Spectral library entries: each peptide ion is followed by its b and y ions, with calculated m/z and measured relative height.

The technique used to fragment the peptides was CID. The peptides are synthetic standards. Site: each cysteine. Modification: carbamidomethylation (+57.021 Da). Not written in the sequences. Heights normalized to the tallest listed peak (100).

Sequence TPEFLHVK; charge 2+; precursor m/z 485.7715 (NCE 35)
147.1128 (int. 8) <y1+>
199.1077 (int. 13) <b2+>
246.1812 (int. 10) <y2+>
248.6657 (int. 1) <y4++>
322.2000 (int. 3) <y5++>
328.1503 (int. 6) <b3+>
363.1845 (int. 6) <b6++>
383.2401 (int. 14) <y3+>
386.7213 (int. 96) <y6++>
412.7187 (int. 6) <b7++>
435.2476 (int. 100) <y7++>
475.2187 (int. 10) <b4+>
496.3242 (int. 10) <y4+>
588.3028 (int. 6) <b5+>
643.3926 (int. 19) <y5+>
725.3617 (int. 10) <b6+>
772.4352 (int. 27) <y6+>
824.4301 (int. 22) <b7+>
869.4880 (int. 4) <y7+>

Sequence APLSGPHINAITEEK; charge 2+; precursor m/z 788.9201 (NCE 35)
276.1554 (int. 15) <y2+>
282.1812 (int. 2) <b3+>
330.6768 (int. 2) <b7++>
369.2133 (int. 8) <b4+>
387.2189 (int. 8) <b8++>
405.1980 (int. 7) <y3+>
426.2347 (int. 8) <b5+>
444.2403 (int. 4) <b9++>
479.7589 (int. 2) <b10++>
506.2457 (int. 32) <y4+>
523.2875 (int. 2) <b6+>
527.7800 (int. 8) <y9++>
576.3064 (int. 14) <y10++>
586.8248 (int. 4) <b12++>
604.8171 (int. 25) <y11++>
619.3297 (int. 17) <y5+>
648.3331 (int. 100) <y12++>
651.3461 (int. 12) <b13++>
660.3464 (int. 13) <b7+>
690.3668 (int. 11) <y6+>
704.8752 (int. 71) <y13++>
715.8674 (int. 39) <b14++>
753.4016 (int. 49) <y14++>
773.4304 (int. 36) <b8+>
804.4098 (int. 39) <y7+>
887.4734 (int. 8) <b9+>
917.4938 (int. 25) <y8+>
958.5105 (int. 14) <b10+>
1054.5527 (int. 11) <y9+>
1071.5946 (int. 53) <b11+>
1151.6055 (int. 51) <y10+>
1172.6422 (int. 8) <b12+>
1208.6270 (int. 41) <y11+>
1295.6591 (int. 47) <y12+>
1301.6848 (int. 37) <b13+>
1408.7430 (int. 17) <y13+>
1430.7274 (int. 25) <b14+>

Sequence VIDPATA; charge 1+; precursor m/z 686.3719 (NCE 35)
328.1867 (int. 3) <b3+>
359.1925 (int. 91) <y4+>
425.2395 (int. 2) <b4+>
474.2195 (int. 45) <y5+>
496.2766 (int. 30) <b5+>
587.3035 (int. 3) <y6+>
597.3243 (int. 100) <b6+>

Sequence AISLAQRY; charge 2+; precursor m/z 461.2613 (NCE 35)
182.0812 (int. 21) <y1+>
185.1284 (int. 25) <b2+>
272.1605 (int. 11) <b3+>
325.6847 (int. 5) <y5++>
338.1823 (int. 11) <y2+>
369.2007 (int. 18) <y6++>
370.7243 (int. 14) <b7++>
385.2445 (int. 8) <b4+>
425.7427 (int. 2) <y7++>
466.2408 (int. 27) <y3+>
537.2780 (int. 50) <y4+>
584.3402 (int. 5) <b6+>
650.3621 (int. 14) <y5+>
737.3940 (int. 100) <y6+>
740.4413 (int. 25) <b7+>

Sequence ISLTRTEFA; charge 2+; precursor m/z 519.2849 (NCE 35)
201.1234 (int. 26) <b2+>
237.1234 (int. 34) <y2+>
286.1818 (int. 3) <b5++>
312.1610 (int. 3) <y5++>
314.2074 (int. 3) <b3+>
336.7056 (int. 3) <b6++>
362.6848 (int. 1) <y6++>
366.1660 (int. 3) <y3+>
401.2269 (int. 7) <b7++>
415.2551 (int. 14) <b4+>
419.2269 (int. 37) <y7++>
462.7429 (int. 56) <y8++>
467.2137 (int. 21) <y4+>
474.7611 (int. 100) <b8++>
571.3562 (int. 13) <b5+>
623.3148 (int. 20) <y5+>
672.4039 (int. 10) <b6+>
724.3624 (int. 39) <y6+>
801.4465 (int. 83) <b7+>
837.4465 (int. 93) <y7+>
924.4785 (int. 33) <y8+>
948.5149 (int. 6) <b8+>

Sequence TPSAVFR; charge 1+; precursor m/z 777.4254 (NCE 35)
286.1397 (int. 2) <b3+>
322.1874 (int. 11) <y2+>
357.1768 (int. 20) <b4+>
421.2558 (int. 11) <y3+>
456.2453 (int. 47) <b5+>
492.2929 (int. 16) <y4+>
579.3250 (int. 100) <y5+>
603.3137 (int. 32) <b6+>
676.3777 (int. 37) <y6+>

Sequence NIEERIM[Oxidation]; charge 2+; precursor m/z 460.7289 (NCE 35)
166.0532 (int. 70) <y1+>
228.1343 (int. 2) <b2+>
279.1373 (int. 60) <y2+>
347.1654 (int. 45) <y5++>
357.1768 (int. 5) <b3+>
378.2060 (int. 10) <b6++>
435.2384 (int. 100) <y3+>
486.2195 (int. 18) <b4+>
564.2810 (int. 27) <y4+>
642.3206 (int. 70) <b5+>
693.3236 (int. 70) <y5+>
755.4046 (int. 90) <b6+>
806.4077 (int. 5) <y6+>

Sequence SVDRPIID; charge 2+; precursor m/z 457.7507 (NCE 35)
134.0448 (int. 4) <y1+>
187.1077 (int. 14) <b2+>
229.6215 (int. 3) <b4++>
247.1288 (int. 16) <y2+>
302.1347 (int. 3) <b3+>
334.6899 (int. 4) <b6++>
364.7005 (int. 2) <y6++>
391.2320 (int. 100) <b7++>
414.2347 (int. 2) <y7++>
555.2885 (int. 1) <b5+>
613.3668 (int. 4) <y5+>
668.3726 (int. 39) <b6+>
728.3937 (int. 54) <y6+>
781.4567 (int. 36) <b7+>

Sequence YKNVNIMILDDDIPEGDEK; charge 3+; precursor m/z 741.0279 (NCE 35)
276.1554 (int. 3) <y2+>
292.1656 (int. 2) <b2+>
337.6532 (int. 10) <y6++>
432.2258 (int. 1) <b7++>
448.2038 (int. 4) <y4+>
488.7679 (int. 3) <b8++>
505.2769 (int. 2) <b4+>
545.3099 (int. 5) <b9++>
577.2464 (int. 2) <y5+>
602.8234 (int. 4) <b10++>
619.3198 (int. 2) <b5+>
623.2777 (int. 4) <y11++>
660.3369 (int. 7) <b11++>
674.2991 (int. 100) <y6+>
679.8197 (int. 4) <y12++>
717.8503 (int. 13) <b12++>
732.4039 (int. 10) <b6+>
774.3923 (int. 31) <b13++>
787.3832 (int. 6) <y7+>
822.9187 (int. 1) <b14++>
863.4444 (int. 7) <b7+>
887.4400 (int. 4) <b15++>
902.4102 (int. 7) <y8+>
973.4642 (int. 9) <b17++>
976.5284 (int. 12) <b8+>
1017.4371 (int. 8) <y9+>
1029.5066 (int. 1) <y18++>
1037.9855 (int. 2) <b18++>
1089.6125 (int. 3) <b9+>
1132.4641 (int. 15) <y10+>
1245.5481 (int. 6) <y11+>
1434.6934 (int. 1) <b12+>
1547.7775 (int. 3) <b13+>

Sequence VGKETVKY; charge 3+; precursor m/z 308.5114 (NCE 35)
182.0812 (int. 2) <y1+>
307.6790 (int. 1) <b6++>
371.7265 (int. 1) <b7++>
384.2185 (int. 2) <y6++>
409.2445 (int. 1) <y3+>
412.7292 (int. 100) <y7++>

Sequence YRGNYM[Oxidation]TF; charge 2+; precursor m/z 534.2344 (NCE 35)
166.0863 (int. 21) <y1+>
267.1339 (int. 64) <y2+>
320.1717 (int. 15) <b2+>
377.1932 (int. 2) <b3+>
401.1711 (int. 6) <b6++>
414.1693 (int. 13) <y3+>
451.6949 (int. 63) <b7++>
452.7027 (int. 34) <y7++>
491.2361 (int. 15) <b4+>
577.2327 (int. 5) <y4+>
654.2994 (int. 27) <b5+>
748.2971 (int. 9) <y6+>
801.3348 (int. 100) <b6+>
902.3825 (int. 50) <b7+>
904.3982 (int. 11) <y7+>